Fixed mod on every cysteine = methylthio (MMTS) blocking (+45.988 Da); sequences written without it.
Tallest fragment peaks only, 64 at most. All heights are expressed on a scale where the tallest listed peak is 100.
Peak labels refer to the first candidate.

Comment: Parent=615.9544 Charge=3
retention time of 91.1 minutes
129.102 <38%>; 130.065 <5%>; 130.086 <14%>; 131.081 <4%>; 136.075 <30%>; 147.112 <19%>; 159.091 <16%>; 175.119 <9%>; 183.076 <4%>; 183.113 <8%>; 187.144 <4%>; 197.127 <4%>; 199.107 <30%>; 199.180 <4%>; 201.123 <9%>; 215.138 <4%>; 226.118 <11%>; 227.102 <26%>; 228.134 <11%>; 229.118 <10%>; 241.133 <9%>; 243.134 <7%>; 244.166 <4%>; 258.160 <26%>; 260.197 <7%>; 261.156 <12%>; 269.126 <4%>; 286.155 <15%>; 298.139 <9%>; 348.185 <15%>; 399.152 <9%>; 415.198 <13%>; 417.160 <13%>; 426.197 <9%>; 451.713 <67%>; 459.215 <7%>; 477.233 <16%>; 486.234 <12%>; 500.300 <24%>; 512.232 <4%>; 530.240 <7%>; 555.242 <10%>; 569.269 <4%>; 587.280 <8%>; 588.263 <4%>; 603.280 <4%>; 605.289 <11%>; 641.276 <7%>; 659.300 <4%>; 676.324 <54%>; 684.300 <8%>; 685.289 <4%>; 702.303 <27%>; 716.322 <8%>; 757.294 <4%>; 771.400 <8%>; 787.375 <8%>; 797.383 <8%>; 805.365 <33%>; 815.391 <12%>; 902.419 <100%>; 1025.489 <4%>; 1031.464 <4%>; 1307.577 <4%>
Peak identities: 147.112 = y1 | 261.156 = y2 | 131.081 = y2^2+ | 348.185 = y3 | 477.233 = y4 | 605.289 = y5 | 676.324 = y6 | 805.365 = y7 | 902.419 = y8 | 451.713 = y8^2+ | 1031.464 = y9 | 716.322 = y13^2+ | 286.155 = b2 | 415.198 = b3 | 486.234 = b4 | 587.280 = b5 | 702.303 = b6 | 815.391 = b7 | 129.102 = y1-H2O | 130.086 = y1-NH3 | 459.215 = y4-H2O | 588.263 = y5-NH3 | 659.300 = y6-NH3 | 569.269 = b5-H2O | 684.300 = b6-H2O | 797.383 = b7-H2O | 258.160 = a2 | 199.107 = internal EP-CO | 201.123 = internal VE-CO | 215.138 = internal LE-CO | 227.102 = internal EP | 229.118 = internal VE | 243.134 = internal LE | 298.139 = internal PEA | 417.160 = internal EATD | 426.197 = internal PEAQ | 555.242 = internal PEAQE | 159.091 = W immonium
Call: WVEATDLEPEAQESNK (prob. 0.99)
Modified residues: none; Monoisotopic mass: 1844.8428 Da; Precursor error: -0.8 ppm; Matched intensity: 77%; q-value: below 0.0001; Source protein: CTP synthase 1 (URA7, P28274); Position in protein: 341-356; Organism: Saccharomyces cerevisiae; Residues whose order the peaks leave open: W1-V2

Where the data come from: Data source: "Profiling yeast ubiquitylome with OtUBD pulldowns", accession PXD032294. The sample analysed here came from Saccharomyces cerevisiae. Digestion was done with trypsin. Instrument of acquisition: Q Exactive.